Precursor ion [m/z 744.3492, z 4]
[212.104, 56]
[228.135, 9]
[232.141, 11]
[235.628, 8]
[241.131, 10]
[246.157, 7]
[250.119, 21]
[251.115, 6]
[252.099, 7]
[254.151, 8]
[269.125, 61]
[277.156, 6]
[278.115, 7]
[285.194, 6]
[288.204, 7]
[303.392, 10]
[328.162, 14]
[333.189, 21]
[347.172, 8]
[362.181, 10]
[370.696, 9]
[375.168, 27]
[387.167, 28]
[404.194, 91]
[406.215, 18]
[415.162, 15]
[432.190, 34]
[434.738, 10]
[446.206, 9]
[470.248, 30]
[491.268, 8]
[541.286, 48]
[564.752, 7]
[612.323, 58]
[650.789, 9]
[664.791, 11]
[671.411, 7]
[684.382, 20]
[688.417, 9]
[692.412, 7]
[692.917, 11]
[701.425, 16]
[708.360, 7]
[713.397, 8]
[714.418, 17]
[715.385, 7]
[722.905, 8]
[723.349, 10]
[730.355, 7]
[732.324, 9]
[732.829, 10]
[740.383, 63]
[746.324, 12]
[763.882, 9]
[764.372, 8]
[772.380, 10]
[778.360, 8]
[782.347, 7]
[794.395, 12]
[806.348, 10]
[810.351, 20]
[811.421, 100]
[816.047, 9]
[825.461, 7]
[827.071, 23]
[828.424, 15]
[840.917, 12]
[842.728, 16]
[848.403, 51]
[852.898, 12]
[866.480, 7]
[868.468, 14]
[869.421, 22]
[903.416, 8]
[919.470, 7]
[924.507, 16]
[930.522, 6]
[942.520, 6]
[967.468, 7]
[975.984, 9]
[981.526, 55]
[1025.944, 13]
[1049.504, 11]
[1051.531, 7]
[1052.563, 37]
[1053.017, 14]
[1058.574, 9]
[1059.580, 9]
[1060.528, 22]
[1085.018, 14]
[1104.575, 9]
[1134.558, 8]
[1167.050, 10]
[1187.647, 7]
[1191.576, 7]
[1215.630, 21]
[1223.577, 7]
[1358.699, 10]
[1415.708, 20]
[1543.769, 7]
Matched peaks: [(212.104, "internal PN"), (235.628, "y4(2+)"), (241.131, "a3"), (246.157, "y2"), (250.119, "internal NY-CO"), (251.115, "b3-H2O"), (252.099, "b3-NH3"), (269.125, "b3"), (278.115, "internal NY"), (333.189, "y3"), (362.181, "y7-NH3(2+)"), (370.696, "y7(2+)"), (375.168, "internal PNY"), (404.194, "a4"), (406.215, "y8(2+)"), (415.162, "b4-NH3"), (432.190, "b4"), (446.206, "internal PNYA"), (470.248, "y4"), (491.268, "y10(2+)"), (541.286, "y5"), (612.323, "y6"), (708.360, "y14(2+)"), (723.349, "y7-NH3"), (740.383, "y7"), (778.360, "a7"), (794.395, "y8-NH3"), (806.348, "b7"), (811.421, "y8"), (816.047, "y23(3+)"), (840.917, "y16(2+)"), (848.403, "y24(3+)"), (869.421, "y17(2+)"), (924.507, "y9"), (967.468, "y19-NH3(2+)"), (975.984, "y19(2+)"), (981.526, "y10"), (1025.944, "b19(2+)"), (1049.504, "y20(2+)"), (1052.563, "y11"), (1053.017, "y21-CH4SO(2+)"), (1085.018, "y21(2+)"), (1191.576, "y23-CH4SO(2+)"), (1215.630, "y12"), (1223.577, "y23(2+)"), (1358.699, "y13"), (1415.708, "y14"), (1543.769, "y15")]
Best candidate: GPNYPNYAM[Oxidation]NVGHQGE[Methyl]YAGIAQAAHSAR
Match confidence: strong
Elemental formula: C128H188N40O41S | Monoisotopic mass: 2973.3576 Da | Explained intensity: 67% | Bond coverage: 22 of 27

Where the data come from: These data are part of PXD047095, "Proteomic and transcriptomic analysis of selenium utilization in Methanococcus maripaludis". The sample was sourced from Methanococcus maripaludis. Sample details: strain: JJ (DSM 2067); genome: CP026606; material: cells; medium: McSe medium. The protease here was trypsin. Instrument used: Q Exactive. Fragmentation used: HCD.